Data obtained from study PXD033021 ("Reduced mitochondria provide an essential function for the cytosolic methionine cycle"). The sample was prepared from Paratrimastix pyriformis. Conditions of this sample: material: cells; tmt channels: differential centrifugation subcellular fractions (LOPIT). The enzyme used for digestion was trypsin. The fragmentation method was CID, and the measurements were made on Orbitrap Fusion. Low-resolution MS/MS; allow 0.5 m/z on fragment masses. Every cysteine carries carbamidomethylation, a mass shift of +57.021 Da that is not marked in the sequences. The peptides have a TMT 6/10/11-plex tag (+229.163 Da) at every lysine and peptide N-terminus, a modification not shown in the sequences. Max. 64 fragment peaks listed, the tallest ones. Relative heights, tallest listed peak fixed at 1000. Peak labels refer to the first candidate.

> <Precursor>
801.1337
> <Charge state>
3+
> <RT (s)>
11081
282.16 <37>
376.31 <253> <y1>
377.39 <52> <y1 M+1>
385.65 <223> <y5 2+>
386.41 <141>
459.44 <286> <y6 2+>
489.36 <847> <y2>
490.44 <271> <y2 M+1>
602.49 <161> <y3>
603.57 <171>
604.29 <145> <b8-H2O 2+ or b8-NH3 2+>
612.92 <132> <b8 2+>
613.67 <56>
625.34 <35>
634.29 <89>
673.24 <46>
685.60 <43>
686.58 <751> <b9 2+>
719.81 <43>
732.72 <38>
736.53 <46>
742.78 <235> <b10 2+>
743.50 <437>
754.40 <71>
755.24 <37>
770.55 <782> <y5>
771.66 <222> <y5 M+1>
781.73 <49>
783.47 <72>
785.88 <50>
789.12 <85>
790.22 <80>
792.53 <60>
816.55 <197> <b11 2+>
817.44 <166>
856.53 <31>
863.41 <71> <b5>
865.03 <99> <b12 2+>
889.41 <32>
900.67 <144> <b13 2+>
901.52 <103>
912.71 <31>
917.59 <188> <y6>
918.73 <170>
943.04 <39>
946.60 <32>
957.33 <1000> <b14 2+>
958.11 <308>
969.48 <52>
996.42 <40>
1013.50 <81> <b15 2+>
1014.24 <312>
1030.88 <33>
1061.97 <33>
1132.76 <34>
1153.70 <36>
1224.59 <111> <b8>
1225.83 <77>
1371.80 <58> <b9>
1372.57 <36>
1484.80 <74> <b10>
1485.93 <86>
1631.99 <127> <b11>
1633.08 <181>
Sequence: LYLEDPTYFIFPAIIK
Confidence: 99%
Chemical formula: C114[13C]8H183N19[15N]2O28 | Calculated mass: 2400.3751 Da | Error: +1.8 ppm | Share of listed intensity explained: 65% | From protein: PLP-dependent aminotransferase family protein (PAPYR_576, A0ABQ8UVJ5) | Organism: Paratrimastix pyriformis | Neutral mass: 2400.379 Da